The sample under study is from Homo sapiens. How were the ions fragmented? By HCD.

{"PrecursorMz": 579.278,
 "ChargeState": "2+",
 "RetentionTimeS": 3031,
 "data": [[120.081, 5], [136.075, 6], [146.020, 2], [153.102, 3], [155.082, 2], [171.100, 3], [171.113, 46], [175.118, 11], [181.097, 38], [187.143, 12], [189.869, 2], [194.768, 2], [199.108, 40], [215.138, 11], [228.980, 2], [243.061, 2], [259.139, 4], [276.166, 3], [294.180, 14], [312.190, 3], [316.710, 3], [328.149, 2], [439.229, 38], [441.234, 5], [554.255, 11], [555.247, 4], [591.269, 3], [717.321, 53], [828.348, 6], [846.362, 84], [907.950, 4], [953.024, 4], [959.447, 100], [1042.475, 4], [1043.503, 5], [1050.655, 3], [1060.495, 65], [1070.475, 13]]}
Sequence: PTIEYDYTR
Confidence: 0.99
Close rivals: none
Molecular formula: C52H76N12O18
Calculated mass: 1156.5401 Da
Species: Homo sapiens
Measured neutral mass: 1156.541 Da
Stretches of unproven order: none
Fragment matches:
- 175.118: y1+
- 276.166: y2+
- 439.229: y3+
- 554.255: y4+
- 717.321: y5+
- 846.362: y6+
- 959.447: y7+
- 1060.495: y8+
- 199.108: b2+
- 312.190: b3+
- 441.234: b4+
- 259.139: y2-NH3+
- 828.348: y6-H2O+
- 1042.475: y8-H2O+
- 181.097: b2-H2O+
- 294.180: b3-H2O+
- 171.113: a2+
- 187.143: TI-CO internal
- 215.138: TI internal
- 136.075: imm. Y